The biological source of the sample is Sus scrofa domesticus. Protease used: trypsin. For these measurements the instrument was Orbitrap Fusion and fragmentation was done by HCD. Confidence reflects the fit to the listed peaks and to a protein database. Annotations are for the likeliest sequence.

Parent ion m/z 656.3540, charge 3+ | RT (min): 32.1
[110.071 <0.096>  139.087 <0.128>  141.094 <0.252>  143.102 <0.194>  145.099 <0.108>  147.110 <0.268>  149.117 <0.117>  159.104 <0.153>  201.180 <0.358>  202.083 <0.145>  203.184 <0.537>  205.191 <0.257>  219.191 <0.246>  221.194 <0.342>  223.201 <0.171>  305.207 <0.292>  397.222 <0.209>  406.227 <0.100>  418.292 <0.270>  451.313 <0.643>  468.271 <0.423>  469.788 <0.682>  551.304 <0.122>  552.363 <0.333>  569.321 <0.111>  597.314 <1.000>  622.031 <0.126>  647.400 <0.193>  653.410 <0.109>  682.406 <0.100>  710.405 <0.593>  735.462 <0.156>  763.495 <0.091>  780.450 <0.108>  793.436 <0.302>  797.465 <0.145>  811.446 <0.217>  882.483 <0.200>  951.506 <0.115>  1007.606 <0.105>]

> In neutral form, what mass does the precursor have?
Multiplying (m/z − 1.00728) by 3 gives a neutral mass of 1966.040 Da.

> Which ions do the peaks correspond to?
451.313 y(1) +K[+304.2054], 552.363 y(2) +T, 653.410 y(3) +T, 797.465 y(5) +SG, 468.271 b(1) +[+304.2054]-Y, 597.314 b(2) +E, 710.405 b(3) +I, 811.446 b(4) +T, 882.483 b(5) +A, 793.436 b(4)-H2O, 951.506 b(6)-H2O, 569.321 a(2), 682.406 a(3), 202.083 int. SN

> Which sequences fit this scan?
[+304.2054]-YEITASNSSGTTK[+304.2054], 99%

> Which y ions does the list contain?
y1, y2, y3 and y5.

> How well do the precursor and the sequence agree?
The expected m/z is 656.3562, making the error -3.4 ppm.

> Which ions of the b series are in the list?
b1, b2, b3, b4 and b5.